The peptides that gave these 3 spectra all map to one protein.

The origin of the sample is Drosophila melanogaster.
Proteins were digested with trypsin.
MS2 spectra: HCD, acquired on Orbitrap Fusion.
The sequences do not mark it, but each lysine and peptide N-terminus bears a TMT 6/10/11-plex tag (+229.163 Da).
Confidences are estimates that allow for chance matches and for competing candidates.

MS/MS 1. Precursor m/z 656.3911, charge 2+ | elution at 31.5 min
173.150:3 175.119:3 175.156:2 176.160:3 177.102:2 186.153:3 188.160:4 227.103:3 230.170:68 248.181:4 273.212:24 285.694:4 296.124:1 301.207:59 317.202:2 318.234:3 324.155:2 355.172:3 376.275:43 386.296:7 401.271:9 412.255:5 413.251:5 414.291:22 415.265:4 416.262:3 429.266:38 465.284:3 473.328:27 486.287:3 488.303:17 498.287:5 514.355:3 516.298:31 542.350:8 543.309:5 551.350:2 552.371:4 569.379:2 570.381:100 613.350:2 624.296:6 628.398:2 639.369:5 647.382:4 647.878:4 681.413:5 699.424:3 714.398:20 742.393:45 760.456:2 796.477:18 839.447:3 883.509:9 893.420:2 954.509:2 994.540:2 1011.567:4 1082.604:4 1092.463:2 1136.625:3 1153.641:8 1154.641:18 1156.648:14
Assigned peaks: 227.103 int PE; 230.170 intact tag; 273.212 a1; 301.207 b1; 324.155 int PEP; 376.275 y1; 401.271 a2; 429.266 b2; 473.328 y2; 488.303 a3; 498.287 b3-18; 516.298 b3; 552.371 y3-18; 570.381 y3; 613.350 b4; 647.382 p-18^2+; 647.878 p-17^2+; 681.413 y4-18; 699.424 y4; 714.398 a5; 742.393 b5; 796.477 y5; 839.447 b6; 883.509 y6; 994.540 y7-17; 1011.567 y7
Top candidate: AQSPEPPK, 90%

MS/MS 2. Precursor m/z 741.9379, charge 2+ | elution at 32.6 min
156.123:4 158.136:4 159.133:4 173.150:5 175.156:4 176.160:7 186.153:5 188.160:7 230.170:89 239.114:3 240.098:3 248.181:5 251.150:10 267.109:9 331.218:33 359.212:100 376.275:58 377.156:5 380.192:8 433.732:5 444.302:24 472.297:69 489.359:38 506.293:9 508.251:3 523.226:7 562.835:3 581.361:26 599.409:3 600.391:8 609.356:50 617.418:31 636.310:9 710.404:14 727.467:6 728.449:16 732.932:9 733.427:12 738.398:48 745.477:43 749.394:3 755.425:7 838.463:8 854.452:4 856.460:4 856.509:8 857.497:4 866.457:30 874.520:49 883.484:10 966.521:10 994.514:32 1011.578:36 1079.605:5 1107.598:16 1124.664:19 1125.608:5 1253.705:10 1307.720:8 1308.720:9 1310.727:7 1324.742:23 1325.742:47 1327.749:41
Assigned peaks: 230.170 intact tag; 239.114 int HE-28; 251.150 int LH; 267.109 int HE; 331.218 a1; 359.212 b1; 376.275 y1; 380.192 int LHE; 433.732 b5^2+; 444.302 a2; 472.297 b2; 489.359 y2; 506.293 y6^2+; 508.251 int LHEQ; 523.226 int HEQQ; 562.835 y7^2+; 581.361 a3; 599.409 y3-18; 600.391 y3-17; 609.356 b3; 617.418 y3; 710.404 a4; 727.467 y4-18; 728.449 y4-17; 732.932 p-18^2+; 733.427 p-17^2+; 738.398 b4; 745.477 y4; 838.463 a5; 856.509 y5-18; 857.497 y5-17; 866.457 b5; 874.520 y5; 966.521 a6; 994.514 b6; 1011.578 y6; 1079.605 a7; 1107.598 b7; 1124.664 y7
Top candidate: ELHEQQLK, 99%

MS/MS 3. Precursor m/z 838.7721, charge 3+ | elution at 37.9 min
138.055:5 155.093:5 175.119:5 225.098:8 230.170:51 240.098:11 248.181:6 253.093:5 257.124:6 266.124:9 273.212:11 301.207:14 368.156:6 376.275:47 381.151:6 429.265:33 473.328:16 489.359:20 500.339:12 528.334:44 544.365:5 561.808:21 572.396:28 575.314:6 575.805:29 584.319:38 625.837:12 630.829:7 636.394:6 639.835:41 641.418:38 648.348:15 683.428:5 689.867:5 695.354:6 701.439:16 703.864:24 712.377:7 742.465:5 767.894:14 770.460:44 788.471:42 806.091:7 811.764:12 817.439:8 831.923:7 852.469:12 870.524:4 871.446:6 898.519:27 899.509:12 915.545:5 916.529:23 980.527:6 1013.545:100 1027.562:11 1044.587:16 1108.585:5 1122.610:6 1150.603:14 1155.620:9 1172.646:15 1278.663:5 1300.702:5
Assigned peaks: 225.098 int DH-28; 230.170 intact tag; 253.093 int DH; 257.124 int QQ; 266.124 int HQ; 273.212 a1; 301.207 b1; 376.275 y1; 381.151 int QDH; 429.265 b2; 489.359 y2; 500.339 a3; 528.334 b3; 572.396 y3-64; 575.805 b8^2+; 630.829 b9-18^2+; 636.394 y3; 639.835 b9^2+; 641.418 b4; 695.354 b10-17^2+; 701.439 y4-64; 703.864 b10^2+; 742.465 a5; 767.894 b11^2+; 770.460 b5; 788.471 y5-64; 817.439 p-64^3+; 831.923 b12^2+; 852.469 y5; 870.524 a6; 898.519 b6; 916.529 y6-64; 980.527 y6; 1013.545 b7; 1044.587 y7-64; 1108.585 y7; 1122.610 a8; 1150.603 b8; 1172.646 y8-64; 1278.663 b9; 1300.702 y9-64
Top candidate: AQVLEQDHQQQQSEM[Oxidation]LK, 99%

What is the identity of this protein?
CAP, isoform AC (CAP, A0A6M3QH40).